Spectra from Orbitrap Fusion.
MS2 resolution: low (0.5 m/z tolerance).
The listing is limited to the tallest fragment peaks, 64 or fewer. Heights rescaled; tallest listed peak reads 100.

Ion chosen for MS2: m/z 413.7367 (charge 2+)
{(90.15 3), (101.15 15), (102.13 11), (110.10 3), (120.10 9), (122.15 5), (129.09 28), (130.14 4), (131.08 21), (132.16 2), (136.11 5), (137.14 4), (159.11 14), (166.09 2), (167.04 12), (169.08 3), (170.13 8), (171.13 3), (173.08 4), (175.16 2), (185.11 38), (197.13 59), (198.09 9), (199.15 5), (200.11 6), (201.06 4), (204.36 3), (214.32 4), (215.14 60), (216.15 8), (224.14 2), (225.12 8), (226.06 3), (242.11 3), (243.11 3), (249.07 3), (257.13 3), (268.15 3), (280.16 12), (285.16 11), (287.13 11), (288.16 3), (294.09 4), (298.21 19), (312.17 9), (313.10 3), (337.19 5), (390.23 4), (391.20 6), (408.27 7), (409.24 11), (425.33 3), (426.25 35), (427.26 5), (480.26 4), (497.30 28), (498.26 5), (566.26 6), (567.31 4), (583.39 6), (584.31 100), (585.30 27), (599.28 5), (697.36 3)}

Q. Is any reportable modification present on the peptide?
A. Yes. What should be reported: a heavy SILAC label on R7.

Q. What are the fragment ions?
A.
185.11	y1 +R(+10)
298.21	y2 +I
426.25	y3 +Q
497.30	y4 +A
584.31	y5 +S
697.36	y6 +I
243.11	b2 +EI
167.04	y1-H2O
280.16	y2-H2O
408.27	y3-H2O
409.24	y3-NH3
480.26	y4-NH3
566.26	y5-H2O
225.12	b2-H2O
312.17	b3-H2O
215.14	a2
427.26	y3 isotope
498.26	y4 isotope
585.30	y5 isotope

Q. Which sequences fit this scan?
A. EISAQIR(+10) (firm)

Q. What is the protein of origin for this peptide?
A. C-1-tetrahydrofolate synthase, cytoplasmic (MTHFD1, P11586), residues 11 to 17; number of other genes with the same peptide: 1.